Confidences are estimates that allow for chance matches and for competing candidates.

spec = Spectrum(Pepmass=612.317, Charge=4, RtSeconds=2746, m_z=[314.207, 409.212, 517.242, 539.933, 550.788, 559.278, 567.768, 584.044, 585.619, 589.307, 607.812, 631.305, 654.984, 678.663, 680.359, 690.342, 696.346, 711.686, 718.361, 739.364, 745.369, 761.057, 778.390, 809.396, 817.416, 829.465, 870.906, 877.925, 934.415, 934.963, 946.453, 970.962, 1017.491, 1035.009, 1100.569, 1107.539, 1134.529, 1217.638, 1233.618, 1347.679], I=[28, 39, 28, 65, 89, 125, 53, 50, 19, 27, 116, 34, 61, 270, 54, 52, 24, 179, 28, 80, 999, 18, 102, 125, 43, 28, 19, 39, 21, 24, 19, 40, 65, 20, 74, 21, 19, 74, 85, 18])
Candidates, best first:
1. LVTVAAHHPGDFTPSVHASLDKF (99%)
Modifications: none
Theoretical neutral mass: 2445.2441 Da
Matched intensity: 80%
Order taken from the database: P9-T13, P14-V16, A18-D21
Ion assignments:
745.37,y21^3
678.66,y19^3
711.69,y20^3
559.28,y21^4
809.40,y15^2
607.81,parent-H2O^4
778.39,y22^3
550.79,y10^2
1100.57,y10
1017.49,y19^2
539.93,y15^3
654.98,y18^3
680.36,y6
584.04,y22^4
817.42,y7
877.93,y16^2
631.31,y17^3
718.36,b21^3
314.21,b3
829.47,b8
946.45,y17^2
585.62,y16^3
761.06,b22^3

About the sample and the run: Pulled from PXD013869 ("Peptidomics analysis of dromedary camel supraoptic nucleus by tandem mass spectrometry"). The biological source of the sample is Camelus dromedarius. Seasonal peptidomics of the dromedary camel supraoptic nucleus, part of a study linking hypothalamo-neurohypophyseal system adaptation to summer dehydration. Tissue extracts from summer (n=3) and winter (n=4) animals were pooled by season, fractionated by HPLC, and peptide-containing fractions were characterized by LC-MS/MS for qualitative comparison. Recorded for this sample: run type: fraction series; material: supraoptic nucleus; setting: winter; extract: aqueous 2,5-dihydroxybenzoic acid extract, C18 HPLC fraction. Was there a digestion step? No, the peptides were measured without protease treatment. Recorded on impact HD.